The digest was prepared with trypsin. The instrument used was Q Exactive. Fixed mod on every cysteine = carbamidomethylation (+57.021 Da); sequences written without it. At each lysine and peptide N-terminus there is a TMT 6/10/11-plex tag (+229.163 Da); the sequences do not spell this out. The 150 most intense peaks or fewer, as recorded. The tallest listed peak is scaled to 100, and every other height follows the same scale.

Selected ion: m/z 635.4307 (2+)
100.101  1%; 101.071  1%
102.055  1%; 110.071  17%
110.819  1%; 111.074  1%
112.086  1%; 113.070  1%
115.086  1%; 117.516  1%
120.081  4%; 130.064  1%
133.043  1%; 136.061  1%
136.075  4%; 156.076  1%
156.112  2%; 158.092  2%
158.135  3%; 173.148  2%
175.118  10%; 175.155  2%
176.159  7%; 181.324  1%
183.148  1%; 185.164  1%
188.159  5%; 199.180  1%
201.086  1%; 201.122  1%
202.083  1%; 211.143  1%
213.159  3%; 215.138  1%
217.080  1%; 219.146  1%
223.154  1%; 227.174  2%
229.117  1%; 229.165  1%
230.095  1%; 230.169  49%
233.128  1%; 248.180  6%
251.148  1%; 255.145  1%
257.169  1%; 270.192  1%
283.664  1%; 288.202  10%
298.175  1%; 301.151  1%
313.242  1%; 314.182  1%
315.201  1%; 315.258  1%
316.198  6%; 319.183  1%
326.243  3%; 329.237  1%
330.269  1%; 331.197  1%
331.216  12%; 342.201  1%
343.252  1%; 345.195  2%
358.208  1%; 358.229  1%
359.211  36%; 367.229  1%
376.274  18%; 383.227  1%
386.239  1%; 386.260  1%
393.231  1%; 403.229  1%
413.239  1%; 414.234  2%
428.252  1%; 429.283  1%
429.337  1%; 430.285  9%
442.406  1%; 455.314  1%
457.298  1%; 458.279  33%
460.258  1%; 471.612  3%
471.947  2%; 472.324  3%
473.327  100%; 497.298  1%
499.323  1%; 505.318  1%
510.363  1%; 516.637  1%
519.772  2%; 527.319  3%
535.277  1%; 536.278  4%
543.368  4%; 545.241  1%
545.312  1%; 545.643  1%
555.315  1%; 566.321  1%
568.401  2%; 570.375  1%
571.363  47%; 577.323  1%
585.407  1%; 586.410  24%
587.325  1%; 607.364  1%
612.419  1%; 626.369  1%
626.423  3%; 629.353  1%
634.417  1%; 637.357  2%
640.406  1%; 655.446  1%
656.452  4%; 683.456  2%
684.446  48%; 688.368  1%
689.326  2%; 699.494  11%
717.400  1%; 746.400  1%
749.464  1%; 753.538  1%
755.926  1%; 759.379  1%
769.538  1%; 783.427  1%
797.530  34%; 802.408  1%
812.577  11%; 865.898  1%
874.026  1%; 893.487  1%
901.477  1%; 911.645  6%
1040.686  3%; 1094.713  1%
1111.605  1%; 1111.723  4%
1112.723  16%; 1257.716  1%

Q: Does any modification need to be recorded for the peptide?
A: The answer is no.

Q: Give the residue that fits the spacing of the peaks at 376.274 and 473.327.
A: The interval measures 97.053 and matches proline (P), residue mass 97.053.

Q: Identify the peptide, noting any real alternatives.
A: {"EVLILPK": "highly likely, 90%", "EVLLLPK": "less likely, 5%"}

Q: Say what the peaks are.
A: 473.327 y2, 230.169 whole tag, 684.446 b4, 571.363 b3, 359.211 b1, 797.530 b5, 458.279 b2, 586.410 y3, 376.274 y1, 331.216 a1, 699.494 y4, 812.577 y5, 430.285 a2, 911.645 y6, 543.368 a3, 656.452 a4, 213.159 int(VL), 326.243 int(VLI), 626.423 precursor-H2O²⁺, 227.174 int(LI), 568.401 y3-H2O, 183.148 int(LP-CO), 769.538 a5, 211.143 int(LP), 199.180 int(LI-CO), 455.314 y2-H2O, 102.055 Imm-E, 185.164 int(VL-CO)

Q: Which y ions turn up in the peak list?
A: y1, y2, y3, y4, y5 and y6.

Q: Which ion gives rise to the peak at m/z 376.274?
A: Peak m/z 376.274 -> y1: the last residue (K), charge 1+.

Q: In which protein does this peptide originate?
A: phosphopyruvate hydratase (NEMVEDRAFT_v1g159029, A7RIB7), residues 24 to 30; number of other genes with the same peptide: 2.

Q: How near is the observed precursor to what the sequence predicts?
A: Calculated m/z: 635.4310; error: -0.4 ppm.